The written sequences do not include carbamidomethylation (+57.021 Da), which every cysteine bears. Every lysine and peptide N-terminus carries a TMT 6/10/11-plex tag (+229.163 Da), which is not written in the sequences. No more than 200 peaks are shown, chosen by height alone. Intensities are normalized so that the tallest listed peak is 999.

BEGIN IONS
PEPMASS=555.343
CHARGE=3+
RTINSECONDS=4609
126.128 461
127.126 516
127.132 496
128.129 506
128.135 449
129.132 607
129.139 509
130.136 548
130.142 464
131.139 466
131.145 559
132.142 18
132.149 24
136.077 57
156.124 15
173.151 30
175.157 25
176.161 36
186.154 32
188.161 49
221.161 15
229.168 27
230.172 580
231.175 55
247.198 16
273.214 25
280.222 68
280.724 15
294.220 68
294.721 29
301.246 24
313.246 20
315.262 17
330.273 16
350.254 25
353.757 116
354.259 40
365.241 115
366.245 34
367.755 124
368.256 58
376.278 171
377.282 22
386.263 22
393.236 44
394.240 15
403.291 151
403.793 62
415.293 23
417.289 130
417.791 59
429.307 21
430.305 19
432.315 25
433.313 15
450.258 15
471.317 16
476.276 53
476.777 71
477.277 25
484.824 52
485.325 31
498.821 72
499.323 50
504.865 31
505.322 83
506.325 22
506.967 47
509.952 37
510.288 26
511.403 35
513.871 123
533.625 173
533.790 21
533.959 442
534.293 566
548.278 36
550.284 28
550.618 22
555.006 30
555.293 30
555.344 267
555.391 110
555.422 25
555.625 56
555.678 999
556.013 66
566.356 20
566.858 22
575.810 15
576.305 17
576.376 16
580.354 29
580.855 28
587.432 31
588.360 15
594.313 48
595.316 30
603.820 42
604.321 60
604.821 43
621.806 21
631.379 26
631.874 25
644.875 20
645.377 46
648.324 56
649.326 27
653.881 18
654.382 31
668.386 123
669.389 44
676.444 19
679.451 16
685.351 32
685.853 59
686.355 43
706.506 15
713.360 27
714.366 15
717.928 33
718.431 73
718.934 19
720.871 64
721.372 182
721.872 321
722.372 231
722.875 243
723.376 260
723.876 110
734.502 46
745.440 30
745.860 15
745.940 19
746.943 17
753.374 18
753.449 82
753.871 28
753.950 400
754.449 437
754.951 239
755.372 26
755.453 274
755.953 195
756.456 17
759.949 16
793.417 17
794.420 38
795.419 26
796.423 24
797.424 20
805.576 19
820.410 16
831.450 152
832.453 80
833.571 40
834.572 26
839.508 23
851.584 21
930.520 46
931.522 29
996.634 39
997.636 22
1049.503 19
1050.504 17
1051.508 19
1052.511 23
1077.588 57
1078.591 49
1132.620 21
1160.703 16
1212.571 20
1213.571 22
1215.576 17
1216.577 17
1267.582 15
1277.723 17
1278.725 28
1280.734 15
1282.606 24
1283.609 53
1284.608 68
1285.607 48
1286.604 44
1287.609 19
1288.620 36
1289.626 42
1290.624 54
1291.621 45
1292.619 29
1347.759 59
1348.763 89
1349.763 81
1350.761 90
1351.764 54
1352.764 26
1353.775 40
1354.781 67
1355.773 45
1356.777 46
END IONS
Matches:
  KFVYYEK (99%)
Modifications: only the fixed ones
Molecular formula: C73[13C]12H129N12[15N]3O18
Monoisotopic mass: 1662.9954 Da
Explained intensity: 46%
Bonds covered: 6 of 6
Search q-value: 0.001
From protein: DNA polymerase I (Dhaf_0971, B8FYE5)
Residues: 486-492
Species: Desulfitobacterium hafniense
Order not fixed by the main ion series: none
Identified fragments: 376.278 y1, 505.322 y2, 668.386 y3, 831.450 y4, 930.520 y5, 1077.588 y6, 587.432 b1, 294.220 b1^2+, 734.502 b2, 367.755 b2^2+, 833.571 b3, 417.289 b3^2+, 996.634 b4, 498.821 b4^2+, 580.354 b5^2+, 644.875 b6^2+, 706.506 a2, 805.576 a3, 555.344 prec^3+, 136.077 immonium Y, 230.172 cleaved tag, 126.128 tag reporter, 127.126 tag reporter, 127.132 tag reporter, 128.129 tag reporter, 128.135 tag reporter, 129.132 tag reporter, 129.139 tag reporter, 130.136 tag reporter, 130.142 tag reporter, 131.139 tag reporter, 131.145 tag reporter, 132.142 tag reporter iso1, 132.149 tag reporter iso1, 231.175 cleaved tag iso1, 294.721 b1^2+ iso1, 368.256 b2^2+ iso1, 377.282 y1 iso1, 417.791 b3^2+ iso1, 499.323 b4^2+ iso1, 506.325 y2 iso1, 580.855 b5^2+ iso1, 669.389 y3 iso1, 832.453 y4 iso1, 834.572 b3 iso1, 931.522 y5 iso1, 997.636 b4 iso1, 1078.591 y6 iso1

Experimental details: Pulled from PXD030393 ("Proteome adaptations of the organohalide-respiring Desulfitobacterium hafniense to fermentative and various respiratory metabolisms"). This sample is of Desulfitobacterium hafniense DCB-2 origin. Sample details: strain: DCB-2; material: cells; extract: OFF-Gel peptide fraction; fraction: 11. Digested with trypsin. These are HCD spectra acquired on Orbitrap Fusion Lumos.